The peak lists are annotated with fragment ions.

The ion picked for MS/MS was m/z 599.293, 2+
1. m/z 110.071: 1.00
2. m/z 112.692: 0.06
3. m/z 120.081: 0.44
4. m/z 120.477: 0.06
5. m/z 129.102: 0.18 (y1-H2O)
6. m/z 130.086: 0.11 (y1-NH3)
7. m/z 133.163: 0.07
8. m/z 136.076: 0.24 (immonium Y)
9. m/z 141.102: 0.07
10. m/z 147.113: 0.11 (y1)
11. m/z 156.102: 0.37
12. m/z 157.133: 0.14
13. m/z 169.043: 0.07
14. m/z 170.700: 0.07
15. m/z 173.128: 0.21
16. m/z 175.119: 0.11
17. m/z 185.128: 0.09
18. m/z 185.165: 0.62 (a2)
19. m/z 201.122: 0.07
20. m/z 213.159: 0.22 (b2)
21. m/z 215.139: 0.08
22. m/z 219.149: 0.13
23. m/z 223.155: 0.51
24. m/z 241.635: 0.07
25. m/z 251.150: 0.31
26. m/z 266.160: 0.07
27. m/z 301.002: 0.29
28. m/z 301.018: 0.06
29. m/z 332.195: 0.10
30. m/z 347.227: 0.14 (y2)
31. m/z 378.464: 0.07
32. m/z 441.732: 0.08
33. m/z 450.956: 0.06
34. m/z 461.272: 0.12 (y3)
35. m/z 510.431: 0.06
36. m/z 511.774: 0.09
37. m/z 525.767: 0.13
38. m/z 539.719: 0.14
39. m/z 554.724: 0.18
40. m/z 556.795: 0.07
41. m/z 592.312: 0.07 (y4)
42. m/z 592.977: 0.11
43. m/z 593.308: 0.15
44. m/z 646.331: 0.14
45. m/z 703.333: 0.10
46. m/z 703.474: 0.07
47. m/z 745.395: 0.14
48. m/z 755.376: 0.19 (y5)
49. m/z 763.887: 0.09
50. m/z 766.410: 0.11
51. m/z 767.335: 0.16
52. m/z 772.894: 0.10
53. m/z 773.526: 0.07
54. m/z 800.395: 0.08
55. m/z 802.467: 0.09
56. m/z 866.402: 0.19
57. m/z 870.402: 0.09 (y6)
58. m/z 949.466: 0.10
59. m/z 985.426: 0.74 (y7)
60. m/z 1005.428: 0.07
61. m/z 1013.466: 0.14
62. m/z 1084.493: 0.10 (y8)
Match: LVDDYMNK(lac)K (90%)
Modified residues: lactylation on K8
Elemental formula: C52H84N12O18S
Calculated monoisotopic mass: 1196.5747 Da
Matched intensity: 29%
Bond coverage: 8 of 8
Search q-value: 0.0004
Residues the ladder does not order: none

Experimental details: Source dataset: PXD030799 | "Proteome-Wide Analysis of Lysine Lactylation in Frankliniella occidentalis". The sample was obtained from Frankliniella sp. BIOUG14947-G11. Sample details: material: whole insect; extract: anti-lactyllysine immunoaffinity enrichment. Peptides were produced with trypsin as the protease. MS instrument: Q Exactive HF | fragmentation: HCD.